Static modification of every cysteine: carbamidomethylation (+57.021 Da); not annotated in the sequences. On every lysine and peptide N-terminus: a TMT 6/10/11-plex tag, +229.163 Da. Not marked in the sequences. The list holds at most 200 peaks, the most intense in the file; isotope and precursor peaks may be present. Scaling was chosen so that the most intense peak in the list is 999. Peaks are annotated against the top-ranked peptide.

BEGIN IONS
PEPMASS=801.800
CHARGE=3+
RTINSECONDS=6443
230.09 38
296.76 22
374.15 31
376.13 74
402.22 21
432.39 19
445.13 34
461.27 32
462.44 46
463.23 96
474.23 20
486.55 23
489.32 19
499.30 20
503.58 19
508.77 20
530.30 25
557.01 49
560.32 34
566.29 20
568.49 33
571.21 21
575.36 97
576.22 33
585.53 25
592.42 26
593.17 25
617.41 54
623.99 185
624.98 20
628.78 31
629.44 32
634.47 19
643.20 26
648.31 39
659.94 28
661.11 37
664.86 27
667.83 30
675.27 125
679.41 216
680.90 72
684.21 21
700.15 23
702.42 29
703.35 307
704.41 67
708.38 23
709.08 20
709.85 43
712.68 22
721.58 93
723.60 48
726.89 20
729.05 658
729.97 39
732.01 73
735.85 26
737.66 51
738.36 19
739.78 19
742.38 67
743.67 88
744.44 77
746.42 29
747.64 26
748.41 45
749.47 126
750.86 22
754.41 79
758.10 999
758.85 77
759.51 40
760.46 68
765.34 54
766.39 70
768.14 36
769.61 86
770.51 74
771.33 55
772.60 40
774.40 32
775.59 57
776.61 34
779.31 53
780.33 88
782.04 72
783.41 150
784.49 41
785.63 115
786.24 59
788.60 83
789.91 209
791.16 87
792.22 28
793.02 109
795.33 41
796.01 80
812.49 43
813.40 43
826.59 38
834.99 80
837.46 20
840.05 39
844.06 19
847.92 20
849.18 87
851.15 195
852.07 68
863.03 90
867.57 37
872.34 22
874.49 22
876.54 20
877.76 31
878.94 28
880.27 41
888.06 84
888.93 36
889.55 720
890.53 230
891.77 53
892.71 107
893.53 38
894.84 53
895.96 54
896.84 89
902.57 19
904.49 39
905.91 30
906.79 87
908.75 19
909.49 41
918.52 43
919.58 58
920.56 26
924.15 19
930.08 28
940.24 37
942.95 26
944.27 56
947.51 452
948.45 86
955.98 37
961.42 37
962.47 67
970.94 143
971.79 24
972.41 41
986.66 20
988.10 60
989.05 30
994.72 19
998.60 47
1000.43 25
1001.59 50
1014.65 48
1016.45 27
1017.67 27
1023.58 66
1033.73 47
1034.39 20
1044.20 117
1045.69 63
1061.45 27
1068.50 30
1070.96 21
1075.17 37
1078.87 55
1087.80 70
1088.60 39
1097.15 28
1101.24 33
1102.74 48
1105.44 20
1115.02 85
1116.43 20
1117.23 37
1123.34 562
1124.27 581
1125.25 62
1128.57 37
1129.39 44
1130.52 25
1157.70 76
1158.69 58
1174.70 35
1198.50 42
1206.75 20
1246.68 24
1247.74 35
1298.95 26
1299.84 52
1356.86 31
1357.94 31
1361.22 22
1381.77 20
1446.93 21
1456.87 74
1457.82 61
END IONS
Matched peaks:
- b2, 374.15
- b3, 461.27
- y2, 463.23
- b4, 575.36
- b4 isotope, 576.22
- y3, 592.42
- y7++, 623.99
- y4, 679.41
- b5, 703.35
- b5 isotope, 704.41
- y9++, 729.05
- b10++, 758.10
- b6-NH3, 783.41
- b6-NH3 isotope, 784.49
- prec-H2O+++, 796.01
- y11++, 851.15
- b12++, 863.03
- y6, 889.55
- y6 isotope, 890.53
- b13++, 906.79
- b7, 947.51
- b7 isotope, 948.45
- b14++, 970.94
- y15++, 1044.20
- b9, 1157.70
- b9 isotope, 1158.69
- y9, 1456.87
- y9 isotope, 1457.82
Candidates, best first:
  SGSNQPFPIKPLSESK, very high, 99%
Mods: only the fixed ones
Monoisotopic mass: 2402.3778 Da
Intensity explained: 39%
Source protein: Palmitoyltransferase ZDHHC20 (ZDHHC20, Q5W0Z9)
Position in protein: 316-331
Measured neutral mass: 2402.378 Da
Residues the ladder does not order: P6-F7, P8-I9, P11-L12, S15-K16

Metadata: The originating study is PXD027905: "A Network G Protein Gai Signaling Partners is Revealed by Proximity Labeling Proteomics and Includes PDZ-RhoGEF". Sample source (organism): Homo sapiens. For digestion, trypsin was used. MS2 spectra: CID, acquired on Orbitrap Fusion. Low-resolution MS/MS; allow 0.5 m/z on fragment masses.